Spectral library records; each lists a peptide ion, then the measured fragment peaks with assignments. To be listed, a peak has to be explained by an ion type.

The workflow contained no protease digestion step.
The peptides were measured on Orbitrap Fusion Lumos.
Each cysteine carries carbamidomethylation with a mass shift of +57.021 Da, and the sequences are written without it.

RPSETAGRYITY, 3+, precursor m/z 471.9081
136.075 35 immonium Y
182.081 37 y1
254.160 5 b2
265.117 3 y2-H2O
283.128 12 y2
323.181 1 b3-H2O
341.192 2 b3
419.219 2 b8-H2O^2+
442.239 4 a4
470.234 13 b4
553.268 5 b5-H2O
571.281 10 b5
642.318 2 b6
699.339 3 b7
754.390 1 y6-H2O
772.396 18 y6
825.423 1 y7-H2O
827.443 3 a8
838.411 9 b8-NH3
843.434 11 y7
855.439 59 b8
944.480 2 y8
990.508 30 a9
1000.494 6 b9-H2O
1001.472 4 b9-NH3
1018.501 51 b9
1103.591 100 a10
1131.587 53 b10
1204.638 92 a11
1214.623 55 b11-H2O
1232.633 65 b11
Chance of being right: 99%

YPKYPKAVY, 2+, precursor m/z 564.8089
136.075 42 immonium Y
143.118 8 int(AV-CO)
171.113 5 int(AV)
182.081 16 y1
226.154 23 int(PK)
233.128 16 a2
261.122 10 b2
281.148 12 y2
389.217 18 b3
396.259 8 int(PKAV)
534.270 2 b4-H2O
552.280 20 b4
577.332 33 y5
614.363 3 int(PKYPK)
685.400 16 int(PKYPKA)
740.395 34 y6
777.425 8 b6
820.474 6 a7
830.456 22 b7-H2O
848.463 49 b7
868.489 53 y7
919.540 31 a8
929.520 3 b8-H2O
947.529 60 b8
965.539 100 y8
1128.604 83 p
Chance of being right: 99%